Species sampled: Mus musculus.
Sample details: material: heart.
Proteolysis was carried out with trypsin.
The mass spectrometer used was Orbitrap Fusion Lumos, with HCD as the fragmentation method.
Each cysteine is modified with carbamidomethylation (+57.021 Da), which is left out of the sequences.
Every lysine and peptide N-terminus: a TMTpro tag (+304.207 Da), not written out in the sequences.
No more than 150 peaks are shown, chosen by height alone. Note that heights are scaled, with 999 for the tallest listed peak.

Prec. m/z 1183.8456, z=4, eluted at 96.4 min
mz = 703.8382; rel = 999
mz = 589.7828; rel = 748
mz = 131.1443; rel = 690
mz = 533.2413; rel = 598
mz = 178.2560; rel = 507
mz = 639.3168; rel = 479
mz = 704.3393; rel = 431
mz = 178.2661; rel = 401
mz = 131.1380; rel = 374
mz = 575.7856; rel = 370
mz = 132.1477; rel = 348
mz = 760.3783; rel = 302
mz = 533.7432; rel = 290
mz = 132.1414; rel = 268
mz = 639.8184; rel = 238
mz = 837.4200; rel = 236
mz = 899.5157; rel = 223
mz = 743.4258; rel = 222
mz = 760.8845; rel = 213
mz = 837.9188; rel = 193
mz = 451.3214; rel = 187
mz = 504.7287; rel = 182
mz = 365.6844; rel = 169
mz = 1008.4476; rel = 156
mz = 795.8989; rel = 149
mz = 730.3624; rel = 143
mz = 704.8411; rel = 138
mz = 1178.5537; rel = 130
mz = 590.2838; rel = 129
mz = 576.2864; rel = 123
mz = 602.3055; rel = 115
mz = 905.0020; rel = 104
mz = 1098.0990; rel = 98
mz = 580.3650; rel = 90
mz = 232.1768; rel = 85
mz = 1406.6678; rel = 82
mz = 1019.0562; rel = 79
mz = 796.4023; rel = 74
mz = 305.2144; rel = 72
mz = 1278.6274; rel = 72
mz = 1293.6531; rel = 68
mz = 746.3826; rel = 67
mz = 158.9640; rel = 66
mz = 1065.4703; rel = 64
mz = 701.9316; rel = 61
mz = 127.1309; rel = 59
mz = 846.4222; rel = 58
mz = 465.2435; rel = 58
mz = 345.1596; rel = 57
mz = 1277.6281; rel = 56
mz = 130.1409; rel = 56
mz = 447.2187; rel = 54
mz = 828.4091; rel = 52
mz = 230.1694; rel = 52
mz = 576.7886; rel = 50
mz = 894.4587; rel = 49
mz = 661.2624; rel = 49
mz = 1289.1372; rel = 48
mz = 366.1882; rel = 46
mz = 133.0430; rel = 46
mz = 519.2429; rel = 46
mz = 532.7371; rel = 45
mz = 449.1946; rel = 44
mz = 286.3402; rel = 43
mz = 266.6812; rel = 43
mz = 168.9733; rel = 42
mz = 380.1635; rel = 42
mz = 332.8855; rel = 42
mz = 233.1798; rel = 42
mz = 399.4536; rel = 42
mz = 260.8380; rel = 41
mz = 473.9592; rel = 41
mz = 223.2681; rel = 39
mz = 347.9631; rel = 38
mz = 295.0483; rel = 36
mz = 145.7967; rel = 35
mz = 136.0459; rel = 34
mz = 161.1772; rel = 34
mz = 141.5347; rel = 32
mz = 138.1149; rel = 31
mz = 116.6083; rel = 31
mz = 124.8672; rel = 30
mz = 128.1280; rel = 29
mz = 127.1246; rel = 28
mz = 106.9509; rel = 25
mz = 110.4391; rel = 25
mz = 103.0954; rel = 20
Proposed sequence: CHQYDGLVELATICALCNDSALDYNEAKGVYEK (confidence 99%)
Modified residues: only the fixed ones
Molecular formula: C187[13C]21H326N46[15N]6O66S3
Theoretical neutral mass: 4731.3441 Da
Precursor error: +2.0 ppm
Backbone bonds with an ion: 20 of 32
Protein match: Sarcoplasmic/endoplasmic reticulum calcium ATPase 2 (Atp2a2, O55143)
Order not shown by the fragments: I13-D19, S20-A21, L22-D23, Y24-E26, A27-K28, G29-V30
Ions assigned:
451.32 → y1
580.37 → y2
743.43 → y3
899.52 → y5
701.93 → y7^2
905.00 → y10^2
1019.06 → y12^2
1098.10 → y14^2
465.24 → b1
602.31 → b2
730.36 → b3
365.68 → b3^2
447.22 → b4^2
1008.45 → b5
504.73 → b5^2
1065.47 → b6
533.24 → b6^2
1178.55 → b7
589.78 → b7^2
1277.63 → b8
639.32 → b8^2
1406.67 → b9
703.84 → b9^2
760.38 → b10^2
795.90 → b11^2
846.42 → b12^2
1278.63 → b28^3
837.42 → b12-18^2
894.46 → b13-17^2
345.16 → internal ICA
133.04 → imm(C(cam))
305.21 → cleaved tag
127.12 → tag reporter
127.13 → tag reporter
128.13 → tag reporter
130.14 → tag reporter
131.14 → tag reporter
131.14 → tag reporter
132.14 → tag reporter
132.15 → tag reporter
366.19 → b3^2 isotope
533.74 → b6^2 isotope
590.28 → b7^2 isotope
639.82 → b8^2 isotope
704.34 → b9^2 isotope
704.84 → b9^2 2nd isotope
760.88 → b10^2 isotope
796.40 → b11^2 isotope
837.92 → b12-18^2 isotope